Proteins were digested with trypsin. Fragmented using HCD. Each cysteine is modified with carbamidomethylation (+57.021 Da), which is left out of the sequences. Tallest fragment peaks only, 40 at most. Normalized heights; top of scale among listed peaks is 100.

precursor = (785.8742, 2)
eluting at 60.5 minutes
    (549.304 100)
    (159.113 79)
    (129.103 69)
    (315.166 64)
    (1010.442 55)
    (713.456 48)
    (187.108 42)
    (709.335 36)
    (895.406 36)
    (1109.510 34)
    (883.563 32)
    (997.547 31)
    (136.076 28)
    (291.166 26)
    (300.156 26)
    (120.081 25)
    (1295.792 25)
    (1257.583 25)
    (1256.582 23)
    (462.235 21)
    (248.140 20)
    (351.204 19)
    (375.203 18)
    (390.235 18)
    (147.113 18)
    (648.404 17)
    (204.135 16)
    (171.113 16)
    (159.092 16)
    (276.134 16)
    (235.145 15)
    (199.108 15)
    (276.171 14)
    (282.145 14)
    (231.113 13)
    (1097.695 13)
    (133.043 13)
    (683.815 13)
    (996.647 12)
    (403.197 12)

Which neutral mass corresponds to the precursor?
1569.734 Da. Working: subtract the proton mass 1.00728 from the m/z, then multiply by 2.

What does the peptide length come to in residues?
It has 13 residues.

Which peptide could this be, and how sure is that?
  SVQFVDWCPTGFK: 99%

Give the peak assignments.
{"y1+ +K": 147.113, "y3+ +GF": 351.204, "y5+ +PT": 549.304, "y6+ +C": 709.335, "y7+ +W": 895.406, "y8+ +D": 1010.442, "y9+ +V": 1109.510, "y10+ +F": 1256.582, "b2+ +SV": 187.108, "b3+ +Q": 315.166, "b4+ +F": 462.235, "y1-H2O+": 129.103, "y11-H2O++": 683.815, "a2+": 159.113, "PT-CO internal": 171.113, "PT internal": 199.108, "QF-CO internal": 248.140, "QF internal": 276.134, "VQF internal": 375.203, "PTGF internal": 403.197, "imm F": 120.081, "imm C(cam)": 133.043, "imm W": 159.092, "y10+ isotope": 1257.583}
Looks chimeric with: KFPTTLGLPLIVSGK/2 at m/z 785.98, with y2+ 204.135, b2+ 276.171, y3+ 291.166, y4+ 390.235, y7+ 713.456, y9+ 883.563, y10+ 996.647, y11+ 1097.695, y13+ 1295.792